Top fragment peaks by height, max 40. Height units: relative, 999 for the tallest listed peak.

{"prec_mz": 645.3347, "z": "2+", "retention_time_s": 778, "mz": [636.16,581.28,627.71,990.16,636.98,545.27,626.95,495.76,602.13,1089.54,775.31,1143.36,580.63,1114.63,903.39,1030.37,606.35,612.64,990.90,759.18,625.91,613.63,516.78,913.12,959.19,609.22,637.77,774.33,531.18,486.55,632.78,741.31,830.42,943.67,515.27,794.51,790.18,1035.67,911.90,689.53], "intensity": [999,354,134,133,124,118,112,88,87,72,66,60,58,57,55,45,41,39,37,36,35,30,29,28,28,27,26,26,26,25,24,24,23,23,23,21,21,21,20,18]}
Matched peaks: parent-H2O++ at 636.16, y11++ at 581.28, y9 at 990.16, y10++ at 545.27, y9++ at 495.76, y10 at 1089.54, y7 at 775.31, y8 at 903.39, b10 at 1030.37, b7 at 759.18, y5 at 531.18, b7-H2O at 741.31, b8 at 830.42, b5 at 515.27
Best hit: EAVSKEDAEALK (prob. 0.99)
Modified residues: none; Calculated monoisotopic mass: 1288.6511 Da; Intensity explained: 64%; Backbone bonds with an ion: 8 of 11; From protein: Large ribosomal subunit protein bL12 (rplL, A0A2T5IJF2); Protein's organism: Trichococcus patagoniensis; Precursor neutral mass: 1288.655 Da; Order not shown by the fragments: E6-D7, E9-A10, L11-K12

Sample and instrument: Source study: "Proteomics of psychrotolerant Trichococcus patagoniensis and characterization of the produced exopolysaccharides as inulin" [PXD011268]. Source species: Trichococcus patagoniensis. The sample: strain: DSM 18806T; material: cells; treatment: growth at 0 °C; extract: French press lysate, in-gel tryptic digest; fraction: gel slice d. Protease for the digest: trypsin. Mass spectrometer LTQ Orbitrap, fragmentation CID. Fragments were measured at unit resolution, so match them within 0.5 m/z.